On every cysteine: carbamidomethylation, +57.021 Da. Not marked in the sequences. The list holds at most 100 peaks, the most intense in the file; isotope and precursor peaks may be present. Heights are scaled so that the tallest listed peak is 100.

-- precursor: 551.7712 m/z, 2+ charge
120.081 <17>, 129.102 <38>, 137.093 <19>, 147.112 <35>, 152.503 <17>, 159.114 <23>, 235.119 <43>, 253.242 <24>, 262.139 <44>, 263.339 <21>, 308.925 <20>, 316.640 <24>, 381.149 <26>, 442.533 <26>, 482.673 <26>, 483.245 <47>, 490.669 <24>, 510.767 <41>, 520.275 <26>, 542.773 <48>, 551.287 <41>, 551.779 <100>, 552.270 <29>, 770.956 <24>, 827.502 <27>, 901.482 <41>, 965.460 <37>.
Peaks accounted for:
- 147.112: y1
- 262.139: y2
- 483.245: y8(2+)
- 235.119: b2
- 129.102: y1-18
- 901.482: y8-64
- 120.081: imm. F
Hits: {"HPNFM(ox)VVDK": "secure, 99%"}
Modifications: oxidation on M5
Precursor error: +0.1 ppm
Matched intensity: 30%
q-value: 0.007
Precursor neutral mass: 1101.528 Da

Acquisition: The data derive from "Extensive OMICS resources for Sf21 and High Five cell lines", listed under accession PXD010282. Species listed for the study: Spodoptera frugiperda and Trichoplusia ni. Sample details: strain: High Five; material: cells; extract: tryptic peptides, high pH reversed-phase prefractionated; method: MaxQuant Andromeda peak list, HCD FTMS. The proteins were cleaved with trypsin. Fragment peaks have been charge-reduced to 1+ wherever their charge could be determined.